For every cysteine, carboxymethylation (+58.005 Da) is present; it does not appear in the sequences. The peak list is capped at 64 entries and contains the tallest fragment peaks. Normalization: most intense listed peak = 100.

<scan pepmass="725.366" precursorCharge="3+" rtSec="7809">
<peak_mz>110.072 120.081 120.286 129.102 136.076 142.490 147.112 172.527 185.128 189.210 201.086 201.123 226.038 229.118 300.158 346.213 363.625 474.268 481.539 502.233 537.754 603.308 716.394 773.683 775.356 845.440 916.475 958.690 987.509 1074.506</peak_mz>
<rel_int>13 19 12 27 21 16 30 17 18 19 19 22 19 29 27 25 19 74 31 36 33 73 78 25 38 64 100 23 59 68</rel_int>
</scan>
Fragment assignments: 129.102: y1-H2O; 147.112: y1; 185.128: AL internal; 201.086: AE internal; 201.123: y2-NH3; 229.118: DI internal; 300.158: b3-NH3; 346.213: y4; 474.268: y6; 502.233: b9++; 537.754: b10++; 603.308: y7; 716.394: y8; 775.356: b7; 845.440: y9; 916.475: y10; 987.509: y11; 1074.506: b10
First choice: STKDDIDLDALAAEIEGAGAAK - 99%
Elemental formula: C91H152N24O37 | Intensity explained: 78% | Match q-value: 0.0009 | Source protein: Eukaryotic translation initiation factor 5B (EIF5B, O60841) | Species: Homo sapiens | Observed mass: 2173.076 Da | Specificity: one end was not made by the enzyme

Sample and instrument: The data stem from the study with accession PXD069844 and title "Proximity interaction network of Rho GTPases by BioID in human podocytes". The analysed material came from Homo sapiens. enzyme=trypsin. Spectra from Orbitrap Fusion.